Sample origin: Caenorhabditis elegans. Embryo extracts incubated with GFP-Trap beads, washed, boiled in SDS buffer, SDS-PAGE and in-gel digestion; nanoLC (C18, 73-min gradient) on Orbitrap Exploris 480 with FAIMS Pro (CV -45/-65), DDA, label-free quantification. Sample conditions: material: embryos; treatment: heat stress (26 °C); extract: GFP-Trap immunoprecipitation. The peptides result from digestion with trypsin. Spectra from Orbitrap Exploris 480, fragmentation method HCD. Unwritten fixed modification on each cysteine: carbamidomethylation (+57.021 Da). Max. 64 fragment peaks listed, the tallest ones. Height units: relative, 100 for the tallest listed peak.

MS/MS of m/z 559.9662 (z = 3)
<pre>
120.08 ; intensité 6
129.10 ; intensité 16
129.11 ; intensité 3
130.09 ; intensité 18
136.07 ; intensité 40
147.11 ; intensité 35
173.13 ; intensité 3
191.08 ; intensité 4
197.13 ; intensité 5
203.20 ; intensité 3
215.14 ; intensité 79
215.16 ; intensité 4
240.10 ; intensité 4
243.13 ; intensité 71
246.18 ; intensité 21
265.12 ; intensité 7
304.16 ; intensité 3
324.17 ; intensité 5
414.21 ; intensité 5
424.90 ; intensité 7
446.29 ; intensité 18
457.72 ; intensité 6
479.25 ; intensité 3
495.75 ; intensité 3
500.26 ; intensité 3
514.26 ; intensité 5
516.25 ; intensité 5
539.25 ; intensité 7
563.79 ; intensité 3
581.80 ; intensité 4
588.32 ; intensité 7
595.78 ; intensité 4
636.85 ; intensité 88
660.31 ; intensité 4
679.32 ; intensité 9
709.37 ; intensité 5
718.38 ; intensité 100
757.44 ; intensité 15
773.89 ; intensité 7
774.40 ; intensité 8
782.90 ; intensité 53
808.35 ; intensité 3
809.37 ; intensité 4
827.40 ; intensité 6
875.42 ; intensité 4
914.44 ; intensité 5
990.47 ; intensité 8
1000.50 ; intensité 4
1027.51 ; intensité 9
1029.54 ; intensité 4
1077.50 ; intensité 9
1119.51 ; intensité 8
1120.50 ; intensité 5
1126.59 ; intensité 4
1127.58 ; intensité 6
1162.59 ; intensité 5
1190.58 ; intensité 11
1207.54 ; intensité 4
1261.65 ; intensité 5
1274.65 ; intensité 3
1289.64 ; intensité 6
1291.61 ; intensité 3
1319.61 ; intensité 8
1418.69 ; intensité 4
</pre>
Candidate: IEYPFRDPVDSLVK, probability 99%
Mods: none
Elemental formula: C78H120N18O23
Share of listed intensity explained: 75%
Source protein: Exportin-7 (xpo-7, Q18476)
Protein positions: 131-144
Taxon: Caenorhabditis elegans
Residues whose order the peaks leave open: F5-D7, P8-D10
Peaks accounted for:
147.11 y1 +K
246.18 y2 +V
446.29 y4 +SL
757.44 y7 +PVD
588.32 y10(2+) +FRD
636.85 y11(2+) +P
424.90 y11(3+)
718.38 y12(2+) +Y
479.25 y12(3+)
782.90 y13(2+) +E
243.13 b2 +IE
1319.61 b11
660.31 b11(2+)
129.10 y1-H2O
130.09 y1-NH3
709.37 y12-H2O(2+)
773.89 y13-H2O(2+)
215.14 a2
197.13 internal PV
120.08 imm(F)
129.11 imm(R)
136.07 imm(Y)
774.40 y13-H2O(2+)+i